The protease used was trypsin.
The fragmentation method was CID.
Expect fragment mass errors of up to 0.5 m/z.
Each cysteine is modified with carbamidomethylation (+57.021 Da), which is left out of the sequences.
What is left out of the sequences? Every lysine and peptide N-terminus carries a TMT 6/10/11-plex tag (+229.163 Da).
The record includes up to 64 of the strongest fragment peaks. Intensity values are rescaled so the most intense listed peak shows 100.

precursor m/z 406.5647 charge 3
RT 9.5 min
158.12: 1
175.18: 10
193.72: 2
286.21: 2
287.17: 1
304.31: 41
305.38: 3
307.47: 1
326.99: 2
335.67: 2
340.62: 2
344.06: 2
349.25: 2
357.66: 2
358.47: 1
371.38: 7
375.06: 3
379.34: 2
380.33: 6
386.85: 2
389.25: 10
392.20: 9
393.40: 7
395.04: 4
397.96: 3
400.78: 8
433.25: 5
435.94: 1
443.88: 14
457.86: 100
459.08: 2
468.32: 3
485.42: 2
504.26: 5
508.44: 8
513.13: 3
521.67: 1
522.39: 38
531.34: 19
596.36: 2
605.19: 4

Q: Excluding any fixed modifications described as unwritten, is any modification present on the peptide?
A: No, none to report.

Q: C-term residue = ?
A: R, that is, arginine.

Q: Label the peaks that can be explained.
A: b(6) 2+ = 457.86; y(2) = 304.31; b(7) 2+ = 522.39; y(1) = 175.18; precursor-H2O 3+ = 400.78; y(4) = 504.26; y(3) = 433.25; y(5) = 605.19; b(2)-NH3 = 468.32

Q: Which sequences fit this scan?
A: RVQTAEER [near certain, 99%]

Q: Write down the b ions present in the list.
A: b6 and b7.

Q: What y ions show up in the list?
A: y1, y2, y3, y4 and y5.

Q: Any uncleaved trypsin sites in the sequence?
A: 1 missed, following R1.